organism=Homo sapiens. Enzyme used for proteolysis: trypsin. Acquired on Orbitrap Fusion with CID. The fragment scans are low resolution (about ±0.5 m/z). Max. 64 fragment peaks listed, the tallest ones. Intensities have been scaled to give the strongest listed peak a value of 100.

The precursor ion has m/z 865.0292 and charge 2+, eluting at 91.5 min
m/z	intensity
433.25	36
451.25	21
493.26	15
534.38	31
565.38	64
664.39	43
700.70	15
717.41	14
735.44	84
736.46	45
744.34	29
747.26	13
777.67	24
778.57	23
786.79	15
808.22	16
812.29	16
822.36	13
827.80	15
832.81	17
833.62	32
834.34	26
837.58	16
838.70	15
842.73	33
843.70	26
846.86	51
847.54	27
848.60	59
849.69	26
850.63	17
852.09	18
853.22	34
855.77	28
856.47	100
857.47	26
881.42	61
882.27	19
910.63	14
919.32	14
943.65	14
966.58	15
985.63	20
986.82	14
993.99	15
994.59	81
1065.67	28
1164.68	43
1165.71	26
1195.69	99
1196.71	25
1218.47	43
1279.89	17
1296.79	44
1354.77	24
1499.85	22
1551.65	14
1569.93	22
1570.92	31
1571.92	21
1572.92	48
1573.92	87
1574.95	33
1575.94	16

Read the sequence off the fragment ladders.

A neutral mass of 1728.044 Da follows from the precursor at m/z 865.0292 with charge 2+.

The y series is read from the C-terminus and starts from water plus a proton (19.018):
y1 451.25: +432.23 = K(+304.21)
y2 565.38: +114.13 = N
y3 664.39: +99.01 = V
y4 735.44: +71.05 = A
y5 848.60: +113.16 = L/I
y6 985.63: +137.03 = H
y8 1195.69: +210.06 = a gap that could be L/I + P
y9 1296.79: +101.10 = T
The gap from the last y ion to the whole peptide (MH+) is 432.26, which corresponds to Q with the terminal +304.21

Stepping through the b ions from the N-terminus, beginning from a proton (1.007):
b1 433.25: +432.24 = Q with the terminal +304.21
b2 534.38: +101.13 = T
b4 744.34: +209.96 = a gap that could be L/I + P
b5 881.42: +137.08 = H
b6 994.59: +113.17 = L/I
b7 1065.67: +71.08 = A
b8 1164.68: +99.01 = V
Beyond the last b ion, up to the whole peptide (MH+, less water): 546.36 = a gap that could be K(+304.21) + N

Partial sequence: (+304.21)-QT[gap 209.96]HLAVNK(+304.21). Any L could be I.

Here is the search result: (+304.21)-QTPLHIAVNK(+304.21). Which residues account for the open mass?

The gap of 209.96 is PL, calculated 210.137.
Peptide mass: 1728.054 Da (calculated).

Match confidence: 0.99
Fragment assignments: 856.47 is p-H2O(2+), 1195.69 is y8, 735.44 is y4, 994.59 is b6, 565.38 is y2, 881.42 is b5, 848.60 is y5, 736.46 is y4 isotope, 1296.79 is y9, 1164.68 is b8, 664.39 is y3, 433.25 is b1, 534.38 is b2, 744.34 is b4, 1065.67 is b7, 1165.71 is b8 isotope, 849.69 is y5 isotope, 1196.71 is y8 isotope, 451.25 is y1, 985.63 is y6, 882.27 is b5 isotope, 493.26 is y6(2+), 966.58 is a6, 986.82 is y6 isotope, 717.41 is y4-H2O